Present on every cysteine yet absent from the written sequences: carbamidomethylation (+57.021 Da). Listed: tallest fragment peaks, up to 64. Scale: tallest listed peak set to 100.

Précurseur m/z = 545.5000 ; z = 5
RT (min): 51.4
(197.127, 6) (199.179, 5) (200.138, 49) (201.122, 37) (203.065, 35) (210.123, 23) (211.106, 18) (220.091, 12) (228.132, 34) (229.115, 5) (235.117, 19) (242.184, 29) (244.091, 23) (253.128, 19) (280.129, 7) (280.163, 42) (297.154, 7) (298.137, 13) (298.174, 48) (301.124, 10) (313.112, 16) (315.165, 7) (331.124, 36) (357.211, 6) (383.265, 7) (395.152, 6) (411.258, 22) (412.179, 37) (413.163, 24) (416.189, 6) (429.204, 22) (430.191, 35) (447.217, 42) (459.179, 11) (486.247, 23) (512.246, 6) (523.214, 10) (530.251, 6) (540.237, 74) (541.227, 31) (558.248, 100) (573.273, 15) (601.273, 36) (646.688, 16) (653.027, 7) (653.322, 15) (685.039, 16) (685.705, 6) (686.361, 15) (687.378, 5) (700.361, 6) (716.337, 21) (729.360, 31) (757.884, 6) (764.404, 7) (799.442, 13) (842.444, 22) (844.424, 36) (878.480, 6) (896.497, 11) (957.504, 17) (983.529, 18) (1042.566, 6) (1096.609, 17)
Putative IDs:
- QVSDQLPSILKDIESIIKDGKYHP (0.99)
Mods: none | Error: +3.5 ppm | Matched intensity: 70% | Backbone bonds with an ion: 12 of 23 | Protein: Scol-DUF3472 (A0A646QFL5) | Residues: 411-434 | Measured neutral mass: 2722.464 Da | Order taken from the database: Q1-V2, P7-I9, L10-K11, D12-I16, D19-K21, H23-P24
Fragment ions: 558.25 = b5, 540.24 = b5-H2O, 200.14 = a2, 298.17 = int LPS, 280.16 = int LPS-H2O, 412.18 = b4-H2O, 201.12 = int SI, 331.12 = int SDQ, 844.42 = y7, 203.07 = int SD, 430.19 = b4, 228.13 = b2, 541.23 = b5-NH3, 242.18 = int LK, 413.16 = b4-NH3, 244.09 = int DQ, 210.12 = b2-H2O, 411.26 = int LPSI, 716.34 = y6, 235.12 = y2-H2O, 253.13 = y2, 211.11 = b2-NH3, 957.50 = y8, 685.04 = y18+++, 313.11 = int SDQ-H2O, 653.32 = b6-H2O, 298.14 = b3-NH3, 297.15 = b3-H2O, 315.17 = b3, 357.21 = int LKD, 416.19 = y3, 530.25 = a5, 878.48 = y15++, 757.88 = y13++, 229.12 = int DI

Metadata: Experimental condition: organism: Hemiscolopendra marginata; material: whole venom; extract: tryptic digest with spiked E. coli protein standards. The digestion used trypsin. MS used: Q Exactive HF.